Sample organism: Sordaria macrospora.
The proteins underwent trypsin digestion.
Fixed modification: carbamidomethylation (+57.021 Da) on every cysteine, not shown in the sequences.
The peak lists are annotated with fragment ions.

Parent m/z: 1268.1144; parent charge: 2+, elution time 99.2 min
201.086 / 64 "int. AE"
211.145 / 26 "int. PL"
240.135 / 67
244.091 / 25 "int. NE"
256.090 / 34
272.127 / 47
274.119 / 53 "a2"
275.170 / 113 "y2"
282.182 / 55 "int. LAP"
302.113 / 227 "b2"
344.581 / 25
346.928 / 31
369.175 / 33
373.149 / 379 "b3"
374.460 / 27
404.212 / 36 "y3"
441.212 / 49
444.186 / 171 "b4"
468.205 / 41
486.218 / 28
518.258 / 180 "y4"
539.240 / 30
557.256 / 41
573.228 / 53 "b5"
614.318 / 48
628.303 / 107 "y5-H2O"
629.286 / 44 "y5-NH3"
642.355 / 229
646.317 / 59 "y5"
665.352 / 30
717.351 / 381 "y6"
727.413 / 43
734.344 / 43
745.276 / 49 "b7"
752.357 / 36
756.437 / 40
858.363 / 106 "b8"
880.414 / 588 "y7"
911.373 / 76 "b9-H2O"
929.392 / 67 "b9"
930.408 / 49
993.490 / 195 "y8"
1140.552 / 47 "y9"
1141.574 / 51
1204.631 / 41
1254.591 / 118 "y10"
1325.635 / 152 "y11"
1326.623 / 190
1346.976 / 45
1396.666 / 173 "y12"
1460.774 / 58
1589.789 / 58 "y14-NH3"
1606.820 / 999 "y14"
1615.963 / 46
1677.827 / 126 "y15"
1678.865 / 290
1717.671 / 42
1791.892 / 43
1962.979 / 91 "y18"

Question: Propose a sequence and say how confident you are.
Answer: DWAAEN[Deamidated]GLAPLAANFIYAQNEKQ
ID confidence: confident, 98%

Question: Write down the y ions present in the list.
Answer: y2, y3, y4, y5, y6, y7, y8, y9, y10, y11, y12, y14, y15 and y18.

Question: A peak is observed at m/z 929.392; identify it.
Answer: The annotation at m/z 929.392 is b9, which stands for the first 9 residues (DWAAENGLA), charge 1+.

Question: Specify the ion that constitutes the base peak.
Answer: The signal at m/z 1606.820 is annotated y14: the last 14 residues (PLAANFIYAQNEKQ), charge 1+.